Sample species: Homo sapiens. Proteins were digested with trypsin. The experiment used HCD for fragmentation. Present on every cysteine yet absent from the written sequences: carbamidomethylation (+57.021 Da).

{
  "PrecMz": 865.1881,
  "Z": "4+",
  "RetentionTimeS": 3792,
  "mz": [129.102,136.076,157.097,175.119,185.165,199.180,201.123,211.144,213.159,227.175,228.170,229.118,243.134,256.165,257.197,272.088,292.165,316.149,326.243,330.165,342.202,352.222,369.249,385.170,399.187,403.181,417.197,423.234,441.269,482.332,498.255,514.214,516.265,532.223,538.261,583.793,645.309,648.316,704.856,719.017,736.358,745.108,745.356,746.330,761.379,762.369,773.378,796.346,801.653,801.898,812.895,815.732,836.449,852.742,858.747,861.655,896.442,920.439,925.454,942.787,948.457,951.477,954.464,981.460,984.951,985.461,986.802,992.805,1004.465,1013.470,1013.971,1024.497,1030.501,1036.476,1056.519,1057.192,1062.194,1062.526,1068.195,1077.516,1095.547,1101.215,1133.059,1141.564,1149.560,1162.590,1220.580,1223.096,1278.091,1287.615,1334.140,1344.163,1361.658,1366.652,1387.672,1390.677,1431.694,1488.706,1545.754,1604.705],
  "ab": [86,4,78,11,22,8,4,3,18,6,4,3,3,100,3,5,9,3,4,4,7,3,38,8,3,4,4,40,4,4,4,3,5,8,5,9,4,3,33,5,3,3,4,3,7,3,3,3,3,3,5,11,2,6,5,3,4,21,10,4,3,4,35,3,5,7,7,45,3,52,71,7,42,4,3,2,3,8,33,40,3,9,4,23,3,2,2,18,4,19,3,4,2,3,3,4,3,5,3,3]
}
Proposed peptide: [Carbamyl]-IVLLDSSLEYKKGESQTDIEITREEDFTR
Match confidence: 99%
PTMs: carbamylation on the N-terminus; Chemical formula: C149H241N39O55; Theoretical neutral mass: 3456.7260 Da; Mass error: -0.8 ppm; Explained intensity: 86%; Protein match: T-complex protein 1 subunit gamma (CCT3, P49368); Measured neutral mass: 3456.723 Da; Stretches of unproven order: S15-Q16, I21-R23, F27-T28
Marked peaks: 129.102 a_1 | 136.076 Imm-Y | 157.097 b_1 | 175.119 y_1 | 185.165 internal-VL-CO | 199.180 internal-LL-CO | 201.123 internal-SL | 213.159 internal-VL | 227.175 internal-LL | 228.170 a_2 | 229.118 internal-LD | 243.134 internal-LE | 256.165 b_2 | 257.197 internal-KK | 292.165 internal-YK | 316.149 internal-LDS | 326.243 internal-VLL | 330.165 internal-SLE | 342.202 internal-LLD | 369.249 b_3 | 403.181 internal-LDSS | 417.197 internal-SSLE | 423.234 y_3 | 441.269 internal-VLLD | 482.332 b_4 | 538.261 y_4 | 583.793 y_9++ | 648.316 y_10++ | 704.856 y_11++ | 761.379 y_19+++ | 762.369 y_12++ | 796.346 y_6 | 812.895 y_13++ | 815.732 y_20+++ | 858.747 y_21+++ | 896.442 y_22+++ | 920.439 y_15++ | 925.454 y_23+++ | 954.464 y_24+++ | 984.951 y_16++ | 985.461 y_16++ 13C | 992.805 y_25+++ | 1004.465 y_17-H2O++ | 1013.470 y_17++ | 1013.971 y_17++ 13C | 1030.501 y_26+++ | 1036.476 y_8-NH3 | 1068.195 y_27+++ | 1077.516 y_18++ | 1101.215 y_28+++ | 1133.059 y_19-NH3++ | 1141.564 y_19++ | 1149.560 y_9-NH3 | 1223.096 y_20++ | 1287.615 y_21++ | 1344.163 y_22++ | 1387.672 y_23++ | 1488.706 y_25++